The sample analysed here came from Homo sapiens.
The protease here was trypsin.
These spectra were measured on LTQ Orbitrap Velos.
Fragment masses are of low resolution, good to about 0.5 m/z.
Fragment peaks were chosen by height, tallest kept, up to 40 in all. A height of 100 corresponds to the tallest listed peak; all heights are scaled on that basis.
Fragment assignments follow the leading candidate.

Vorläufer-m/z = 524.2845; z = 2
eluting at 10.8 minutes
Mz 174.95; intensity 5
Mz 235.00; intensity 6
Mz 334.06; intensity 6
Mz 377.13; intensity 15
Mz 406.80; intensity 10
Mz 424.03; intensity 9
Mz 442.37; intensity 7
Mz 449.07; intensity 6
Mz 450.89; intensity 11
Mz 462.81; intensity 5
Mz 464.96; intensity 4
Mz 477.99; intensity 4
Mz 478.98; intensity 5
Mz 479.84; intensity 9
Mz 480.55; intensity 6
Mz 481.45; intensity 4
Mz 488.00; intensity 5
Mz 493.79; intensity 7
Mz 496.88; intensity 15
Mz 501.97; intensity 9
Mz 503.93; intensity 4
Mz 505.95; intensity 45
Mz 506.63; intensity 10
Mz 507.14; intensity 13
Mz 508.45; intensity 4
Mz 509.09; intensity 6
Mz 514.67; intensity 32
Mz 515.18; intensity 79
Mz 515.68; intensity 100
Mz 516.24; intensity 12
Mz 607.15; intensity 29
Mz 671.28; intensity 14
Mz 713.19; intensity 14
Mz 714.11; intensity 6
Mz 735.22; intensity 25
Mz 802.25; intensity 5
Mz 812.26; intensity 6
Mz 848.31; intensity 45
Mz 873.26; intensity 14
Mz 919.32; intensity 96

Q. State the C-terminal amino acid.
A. Arginine, R.

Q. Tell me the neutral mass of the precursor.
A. The neutral mass is 1046.554 Da, from (m/z − 1.00728) × 2.

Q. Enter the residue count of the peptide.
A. It contains 9 residues.

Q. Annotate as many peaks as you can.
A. 174.95 y_1 +R, 377.13 y_3 +MA, 505.95 y_4 +E, 607.15 y_5 +T, 735.22 y_6 +Q, 848.31 y_7 +L, 919.32 y_8 +A, 671.28 b_6, 802.25 b_7 +M, 873.26 b_8 +A, 515.18 p-H2O 2+

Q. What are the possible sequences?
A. KALQTEMAR [99%]